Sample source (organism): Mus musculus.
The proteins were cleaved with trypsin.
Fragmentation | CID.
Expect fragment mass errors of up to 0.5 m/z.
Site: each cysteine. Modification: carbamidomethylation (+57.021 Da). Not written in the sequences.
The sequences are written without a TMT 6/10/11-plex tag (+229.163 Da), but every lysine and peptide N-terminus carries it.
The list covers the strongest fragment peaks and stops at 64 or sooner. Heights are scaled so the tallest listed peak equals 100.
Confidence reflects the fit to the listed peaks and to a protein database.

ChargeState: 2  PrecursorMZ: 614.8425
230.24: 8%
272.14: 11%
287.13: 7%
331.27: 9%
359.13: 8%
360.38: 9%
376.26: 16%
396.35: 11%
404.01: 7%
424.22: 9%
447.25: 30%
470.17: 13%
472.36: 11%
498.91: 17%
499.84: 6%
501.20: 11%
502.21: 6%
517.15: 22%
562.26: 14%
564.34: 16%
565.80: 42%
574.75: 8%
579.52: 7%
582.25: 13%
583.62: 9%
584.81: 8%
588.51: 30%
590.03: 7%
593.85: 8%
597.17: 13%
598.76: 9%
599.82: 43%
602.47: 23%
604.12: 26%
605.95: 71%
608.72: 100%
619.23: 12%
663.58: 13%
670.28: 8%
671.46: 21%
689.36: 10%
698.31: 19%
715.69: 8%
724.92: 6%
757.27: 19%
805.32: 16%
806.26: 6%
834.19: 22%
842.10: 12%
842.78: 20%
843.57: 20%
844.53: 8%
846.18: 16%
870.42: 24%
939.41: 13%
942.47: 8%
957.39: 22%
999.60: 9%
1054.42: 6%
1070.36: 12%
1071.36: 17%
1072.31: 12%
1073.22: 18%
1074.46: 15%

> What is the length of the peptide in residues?
Its length is 8 residues.

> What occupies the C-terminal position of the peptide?
Arginine, symbol R.

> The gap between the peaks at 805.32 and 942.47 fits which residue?
The residue matching the gap of 137.15 is histidine (H), residue mass 137.06.

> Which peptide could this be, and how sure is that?
GHWFLSPR [99%]

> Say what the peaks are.
605.95 (parent-H2O²⁺) | 870.42 (b5) | 957.39 (b6) | 757.27 (b4) | 805.32 (y6) | 582.25 (a3) | 939.41 (b6-H2O) | 619.23 (y5) | 472.36 (y4) | 396.35 (a2) | 272.14 (y2) | 424.22 (b2) | 942.47 (y7) | 359.13 (y3) | 287.13 (b1) | 1054.42 (b7) | 806.26 (y6 isotope)

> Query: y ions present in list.
y2, y3, y4, y5, y6 and y7.

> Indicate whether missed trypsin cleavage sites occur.
No missed sites.

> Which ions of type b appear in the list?
b1, b2, b4, b5, b6 and b7.

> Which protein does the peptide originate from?
Phytanoyl-CoA hydroxylase-interacting protein (Phyhip, Q8K0S0), residues 74 to 81 (not unique: other genes encoding it, 1).